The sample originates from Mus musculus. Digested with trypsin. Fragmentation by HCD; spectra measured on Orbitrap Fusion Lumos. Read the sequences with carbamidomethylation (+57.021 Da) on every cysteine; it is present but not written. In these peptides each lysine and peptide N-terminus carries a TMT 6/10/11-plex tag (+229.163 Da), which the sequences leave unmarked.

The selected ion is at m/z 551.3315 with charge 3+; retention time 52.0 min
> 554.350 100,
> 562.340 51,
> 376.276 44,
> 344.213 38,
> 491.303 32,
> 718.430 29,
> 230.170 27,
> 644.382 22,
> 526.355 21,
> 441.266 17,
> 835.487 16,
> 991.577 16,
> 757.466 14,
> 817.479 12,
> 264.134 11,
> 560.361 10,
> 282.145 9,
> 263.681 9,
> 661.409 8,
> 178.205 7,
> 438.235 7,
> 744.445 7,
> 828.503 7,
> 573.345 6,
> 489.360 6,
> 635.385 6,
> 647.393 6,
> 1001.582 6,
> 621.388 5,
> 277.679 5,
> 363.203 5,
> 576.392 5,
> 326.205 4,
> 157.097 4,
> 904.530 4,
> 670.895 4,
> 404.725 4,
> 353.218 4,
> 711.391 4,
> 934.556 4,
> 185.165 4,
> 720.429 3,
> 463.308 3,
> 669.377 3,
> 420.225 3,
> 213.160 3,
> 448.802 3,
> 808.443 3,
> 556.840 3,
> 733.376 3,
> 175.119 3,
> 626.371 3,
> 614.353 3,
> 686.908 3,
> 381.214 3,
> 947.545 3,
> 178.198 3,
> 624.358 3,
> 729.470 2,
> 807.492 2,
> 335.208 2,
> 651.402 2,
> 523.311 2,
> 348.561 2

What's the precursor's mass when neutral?
The m/z less the proton mass (1.00728), all multiplied by 3, is 1650.973 Da.

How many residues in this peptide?
Number of residues: 12.

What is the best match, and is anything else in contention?
NPLPPSVGVADK
P(correct): 99%

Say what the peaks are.
- VG internal, 157.097
- tag ion, 230.170
- PPS-H2O internal, 264.134
- PPS internal, 282.145
- b1, 344.213
- y1, 376.276
- PPSV internal, 381.214
- PPSVG internal, 438.235
- b2, 441.266
- y2, 491.303
- a3, 526.355
- b3, 554.350
- y3, 562.340
- y4-NH3, 644.382
- b4, 651.402
- y4, 661.409
- y5, 718.430
- a6, 807.492
- b6-H2O, 817.479
- b6, 835.487
- y7, 904.530
- b7, 934.556
- b8, 991.577
- y8, 1001.582

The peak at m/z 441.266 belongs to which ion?
Ion b2 is the peak at m/z 441.266: the first 2 residues (NP), charge 1+.

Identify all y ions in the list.
y1, y2, y3, y4, y5, y7 and y8.

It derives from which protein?
SERPINE1 mRNA-binding protein 1 (Serbp1, Q9CY58), residues 80 to 91.

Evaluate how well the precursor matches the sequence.
m/z (calc) = 551.3310; error = +1.0 ppm.